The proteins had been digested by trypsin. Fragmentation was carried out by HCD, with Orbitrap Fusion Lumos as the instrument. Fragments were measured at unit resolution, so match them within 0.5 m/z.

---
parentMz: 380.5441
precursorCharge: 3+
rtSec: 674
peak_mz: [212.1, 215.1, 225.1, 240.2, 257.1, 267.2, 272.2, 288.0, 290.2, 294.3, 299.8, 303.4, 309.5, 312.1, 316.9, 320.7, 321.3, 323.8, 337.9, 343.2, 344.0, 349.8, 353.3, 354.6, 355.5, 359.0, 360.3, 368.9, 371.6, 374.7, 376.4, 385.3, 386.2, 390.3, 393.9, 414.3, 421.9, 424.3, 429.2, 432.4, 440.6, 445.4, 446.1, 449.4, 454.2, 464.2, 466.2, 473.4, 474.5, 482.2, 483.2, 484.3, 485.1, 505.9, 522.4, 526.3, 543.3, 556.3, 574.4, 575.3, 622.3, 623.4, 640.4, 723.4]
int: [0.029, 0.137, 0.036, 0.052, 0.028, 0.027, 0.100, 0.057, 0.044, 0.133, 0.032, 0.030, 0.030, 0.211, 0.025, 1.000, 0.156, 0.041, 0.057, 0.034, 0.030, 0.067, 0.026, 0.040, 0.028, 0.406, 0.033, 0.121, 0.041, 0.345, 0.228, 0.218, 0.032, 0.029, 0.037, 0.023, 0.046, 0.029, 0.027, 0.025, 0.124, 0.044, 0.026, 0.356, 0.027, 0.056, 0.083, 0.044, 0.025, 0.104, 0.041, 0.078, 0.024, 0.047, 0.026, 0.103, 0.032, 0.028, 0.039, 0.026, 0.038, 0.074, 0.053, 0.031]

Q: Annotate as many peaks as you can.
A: {"y4": 543.3, "y5": 640.4, "y5++": 320.7, "y6++": 385.3, "y7++": 449.4, "y4-NH3": 526.3, "y6-H2O++": 376.4, "b4-H2O": 482.2, "a2": 215.1, "y4++ or y2-H2O": 272.2, "parent-H2O+++": 374.7, "b4-H2O 13C": 483.2}

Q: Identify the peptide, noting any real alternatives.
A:
1. ELKEPPRDR	99%

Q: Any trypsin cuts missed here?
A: The enzyme failed to cut after K3 and R7, giving a count of 2.